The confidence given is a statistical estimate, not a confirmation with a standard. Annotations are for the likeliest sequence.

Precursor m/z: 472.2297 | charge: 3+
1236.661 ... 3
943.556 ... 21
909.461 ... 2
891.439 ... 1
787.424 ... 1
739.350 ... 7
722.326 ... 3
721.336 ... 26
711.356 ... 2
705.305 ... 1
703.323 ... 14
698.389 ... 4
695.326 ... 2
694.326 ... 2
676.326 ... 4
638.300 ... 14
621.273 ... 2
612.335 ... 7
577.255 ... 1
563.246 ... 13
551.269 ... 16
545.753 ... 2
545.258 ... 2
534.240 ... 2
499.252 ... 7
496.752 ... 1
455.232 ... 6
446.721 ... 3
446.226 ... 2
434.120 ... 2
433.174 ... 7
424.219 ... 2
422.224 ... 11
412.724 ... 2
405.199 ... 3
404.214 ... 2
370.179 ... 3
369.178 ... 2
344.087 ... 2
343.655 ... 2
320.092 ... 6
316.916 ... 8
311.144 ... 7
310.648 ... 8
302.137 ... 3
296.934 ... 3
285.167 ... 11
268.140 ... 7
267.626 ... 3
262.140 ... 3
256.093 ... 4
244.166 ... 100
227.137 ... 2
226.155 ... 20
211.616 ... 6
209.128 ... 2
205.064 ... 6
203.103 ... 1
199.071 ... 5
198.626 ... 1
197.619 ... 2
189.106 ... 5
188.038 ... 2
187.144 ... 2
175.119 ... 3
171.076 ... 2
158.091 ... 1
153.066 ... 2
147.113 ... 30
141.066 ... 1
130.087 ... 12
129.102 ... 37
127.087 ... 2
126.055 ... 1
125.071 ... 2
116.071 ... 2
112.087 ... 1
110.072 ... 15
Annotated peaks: 244.166 is y2+; 129.102 is y1-H2O+; 147.113 is y1+; 721.336 is b6-H2O+; 226.155 is y2-H2O+; 551.269 is b4+; 110.072 is immonium H; 638.300 is b5+; 563.246 is y5+; 130.087 is y1-NH3+; 422.224 is b3+; 285.167 is b2+; 310.648 is b5-H2O++; 739.350 is b6+; 311.144 is b5-NH3++; 612.335 is y6-CH4SO+; 268.140 is b2-NH3+; 433.174 is internal-LGM(+15.99)D; 499.252 is y5-CH4SO+; 455.232 is b8++; 205.064 is internal-GM(+15.99); 211.616 is b3++; 320.092 is internal-GM(+15.99)D; 676.326 is y6+; 267.626 is b4-NH3++; 370.179 is b6++; 722.326 is b6-NH3+; 446.721 is b8-NH3++; 405.199 is b3-NH3+; 446.226 is b8-H2O++; 404.214 is b3-H2O+; 711.356 is a6+; 534.240 is b4-NH3+; 909.461 is b8+; 227.137 is y2-NH3+; 621.273 is b5-NH3+; 577.255 is b10-H2O++; 203.103 is b3-NH3++; 112.087 is immonium R-NH3; 891.439 is b8-H2O+
Potential peptides:
1. QRHESTLGM(+15.99)DPK (prob. 0.99)
Modifications: oxidation on M9
Calculated monoisotopic mass: 1413.6671 Da
Mass error: +0.1 ppm
Share of listed intensity explained: 77%
Bonds covered: 9 of 11
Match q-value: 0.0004
Observed mass: 1413.667 Da
Stretches of unproven order: Q1-R2, M9-D10

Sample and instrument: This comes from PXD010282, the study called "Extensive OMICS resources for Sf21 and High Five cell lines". The study's record names Spodoptera frugiperda and Trichoplusia ni. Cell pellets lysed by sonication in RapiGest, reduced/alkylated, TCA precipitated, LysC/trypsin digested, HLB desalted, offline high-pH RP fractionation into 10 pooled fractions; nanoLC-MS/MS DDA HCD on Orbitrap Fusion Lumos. Conditions of this sample: strain: Sf21; material: cells; extract: tryptic peptides, high pH reversed-phase prefractionated; method: MaxQuant Andromeda peak list, HCD FTMS. Digestion protease: trypsin. Fragment m/z values are singly charged equivalents where a charge could be assigned, and as recorded otherwise.